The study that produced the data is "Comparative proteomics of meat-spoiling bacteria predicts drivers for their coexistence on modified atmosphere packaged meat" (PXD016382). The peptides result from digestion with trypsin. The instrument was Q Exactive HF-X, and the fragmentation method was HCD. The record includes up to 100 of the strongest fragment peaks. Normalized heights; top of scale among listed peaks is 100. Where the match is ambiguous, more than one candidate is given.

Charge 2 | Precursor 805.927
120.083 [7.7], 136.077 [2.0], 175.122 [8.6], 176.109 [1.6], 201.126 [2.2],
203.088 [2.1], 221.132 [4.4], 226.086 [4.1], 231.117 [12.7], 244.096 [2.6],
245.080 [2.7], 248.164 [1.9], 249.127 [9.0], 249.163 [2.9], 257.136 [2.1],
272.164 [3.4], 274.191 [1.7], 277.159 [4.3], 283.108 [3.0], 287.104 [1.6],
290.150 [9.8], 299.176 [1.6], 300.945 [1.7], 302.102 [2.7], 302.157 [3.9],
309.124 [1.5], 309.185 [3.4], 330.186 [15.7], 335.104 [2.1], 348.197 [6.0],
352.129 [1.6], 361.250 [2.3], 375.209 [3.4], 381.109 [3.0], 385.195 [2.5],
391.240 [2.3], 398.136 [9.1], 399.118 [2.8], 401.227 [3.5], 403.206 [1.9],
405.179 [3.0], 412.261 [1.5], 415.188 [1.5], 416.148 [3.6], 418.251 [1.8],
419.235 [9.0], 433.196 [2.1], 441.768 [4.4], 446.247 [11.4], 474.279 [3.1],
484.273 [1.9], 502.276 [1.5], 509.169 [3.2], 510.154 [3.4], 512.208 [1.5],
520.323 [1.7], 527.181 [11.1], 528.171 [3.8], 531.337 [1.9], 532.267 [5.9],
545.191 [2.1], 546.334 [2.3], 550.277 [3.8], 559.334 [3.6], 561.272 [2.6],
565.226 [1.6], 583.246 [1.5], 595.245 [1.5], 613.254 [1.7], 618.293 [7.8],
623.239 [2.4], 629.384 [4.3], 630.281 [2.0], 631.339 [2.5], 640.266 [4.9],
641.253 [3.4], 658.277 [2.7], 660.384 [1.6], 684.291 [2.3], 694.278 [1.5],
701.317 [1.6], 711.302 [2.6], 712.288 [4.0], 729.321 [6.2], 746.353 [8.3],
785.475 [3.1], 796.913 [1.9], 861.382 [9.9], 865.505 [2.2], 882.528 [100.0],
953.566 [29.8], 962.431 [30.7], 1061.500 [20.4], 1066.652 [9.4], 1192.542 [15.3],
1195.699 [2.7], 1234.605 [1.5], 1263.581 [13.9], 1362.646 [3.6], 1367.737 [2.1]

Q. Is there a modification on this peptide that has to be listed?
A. No.

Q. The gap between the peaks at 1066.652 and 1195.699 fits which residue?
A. The step is 129.047; glutamate (E) has residue mass 129.043 and matches it.

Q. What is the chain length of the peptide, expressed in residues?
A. Length: 15 residues.

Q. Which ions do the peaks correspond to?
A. 175.122 = y1 +R; 274.191 = y2 +V; 629.384 = y5 +NQL; 785.475 = y7 +GV; 882.528 = y8 +P; 441.768 = y8(2+); 953.566 = y9 +A; 1066.652 = y10 +L; 1195.699 = y11 +E; 1367.737 = y13 +GD; 244.096 = b2 +EN; 416.148 = b4 +GD; 545.191 = b5 +E; 658.277 = b6 +L; 729.321 = b7 +A; 865.505 = y8-NH3; 226.086 = b2-H2O; 283.108 = b3-H2O; 398.136 = b4-H2O; 399.118 = b4-NH3; 527.181 = b5-H2O; 640.266 = b6-H2O; 641.253 = b6-NH3; 711.302 = b7-H2O; 712.288 = b7-NH3; 630.281 = a6; 701.317 = a7; 796.913 = parent-H2O(2+); 245.080 = int DE; 287.104 = int NGD; 302.102 = int GDE; 415.188 = int GDEL

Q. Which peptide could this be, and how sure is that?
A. ENGDELAPGVNQLVR (strong, 90%)
Apparently also in the isolation window: FTVAMVTDQGGVDDR, 2+, precursor 805.89. Ions: 249.127 = b2; 290.150 = y2; 348.197 = b3; 405.179 = y3; 419.235 = b4; 550.277 = b5; 561.272 = y5; 618.293 = y6; 746.353 = y7; 861.382 = y8; 962.431 = y9; 1061.500 = y10; 1192.542 = y11; 1263.581 = y12; 1362.646 = y13